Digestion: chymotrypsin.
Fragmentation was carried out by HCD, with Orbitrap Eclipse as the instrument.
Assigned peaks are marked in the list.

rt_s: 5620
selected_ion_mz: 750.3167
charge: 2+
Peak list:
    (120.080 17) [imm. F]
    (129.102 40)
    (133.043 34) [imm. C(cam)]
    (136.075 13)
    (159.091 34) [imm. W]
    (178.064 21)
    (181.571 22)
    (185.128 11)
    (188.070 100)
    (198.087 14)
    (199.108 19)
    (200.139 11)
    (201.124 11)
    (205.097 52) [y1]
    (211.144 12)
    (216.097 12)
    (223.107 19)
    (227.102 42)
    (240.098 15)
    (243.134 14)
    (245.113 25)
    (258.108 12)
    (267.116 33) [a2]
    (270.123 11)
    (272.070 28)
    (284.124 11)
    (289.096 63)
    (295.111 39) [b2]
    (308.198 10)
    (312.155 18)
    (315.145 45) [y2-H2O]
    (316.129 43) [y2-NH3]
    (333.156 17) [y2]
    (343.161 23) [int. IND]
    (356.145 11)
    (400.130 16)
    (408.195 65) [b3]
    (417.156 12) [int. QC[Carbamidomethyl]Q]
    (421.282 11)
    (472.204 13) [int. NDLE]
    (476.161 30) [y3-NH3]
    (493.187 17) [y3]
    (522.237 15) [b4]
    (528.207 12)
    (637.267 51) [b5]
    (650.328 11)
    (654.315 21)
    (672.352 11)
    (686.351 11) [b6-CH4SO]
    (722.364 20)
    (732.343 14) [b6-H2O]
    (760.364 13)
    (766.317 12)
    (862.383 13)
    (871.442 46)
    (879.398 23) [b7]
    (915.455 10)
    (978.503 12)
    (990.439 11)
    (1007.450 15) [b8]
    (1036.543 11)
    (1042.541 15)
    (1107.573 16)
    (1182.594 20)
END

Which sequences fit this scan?
M[Oxidation]FINDLEQC[Carbamidomethyl]QW (0.99)

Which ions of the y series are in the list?
y1, y2 and y3.

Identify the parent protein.
2-oxoglutarate dehydrogenase complex component E1 (OGDH, Q02218), residues 223 to 233.

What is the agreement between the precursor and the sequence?
Calculated m/z 750.3183 implies an error of -2.2 ppm.

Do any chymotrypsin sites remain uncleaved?
The number of missed sites is 2: after F2 and L6.